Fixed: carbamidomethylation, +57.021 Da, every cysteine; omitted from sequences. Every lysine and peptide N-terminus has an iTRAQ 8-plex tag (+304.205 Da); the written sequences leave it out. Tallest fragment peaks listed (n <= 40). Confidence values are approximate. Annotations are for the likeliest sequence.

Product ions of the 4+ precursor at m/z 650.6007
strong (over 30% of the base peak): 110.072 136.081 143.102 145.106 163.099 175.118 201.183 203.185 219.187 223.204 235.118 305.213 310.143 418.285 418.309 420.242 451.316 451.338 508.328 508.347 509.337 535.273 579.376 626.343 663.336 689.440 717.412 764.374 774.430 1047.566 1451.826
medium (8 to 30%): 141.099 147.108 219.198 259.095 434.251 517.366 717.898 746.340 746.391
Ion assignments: y1 +K at 451.316 | y2 +G at 508.347 | y3 +A at 579.376 | b1 +I at 418.285 | b2 +V at 517.366 | b4 +TA at 689.440 | b9²⁺ at 626.343 | b11 +LS at 1451.826 | b11-H2O²⁺ at 717.412 | b11-NH3²⁺ at 717.898 | b12-NH3²⁺ at 774.430 | immonium H at 110.072 | intact tag at 305.213
Possible peptides: {"IVTAAEQPHLSIPETEAGK": "probable, 90%"}
Modified residues: only the fixed ones; Chemical formula: C101[13C]14H191N29[15N]2O36; Theoretical neutral mass: 2598.4478 Da; Precursor mass error: -28.5 ppm; Intensity explained: 38%; Measured neutral mass: 2598.374 Da; Order taken from the database: T3-A4, A5-H9, L10-S11, I12-E16

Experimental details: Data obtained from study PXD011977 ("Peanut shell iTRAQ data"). Organism: Arachis hypogaea. Sample details: run type: fraction series; material: shell; extract: high-pH reversed-phase peptide fraction; itraq channels: mixed treatment conditions. Digestion protease: trypsin. Note that the instrument was TripleTOF 5600.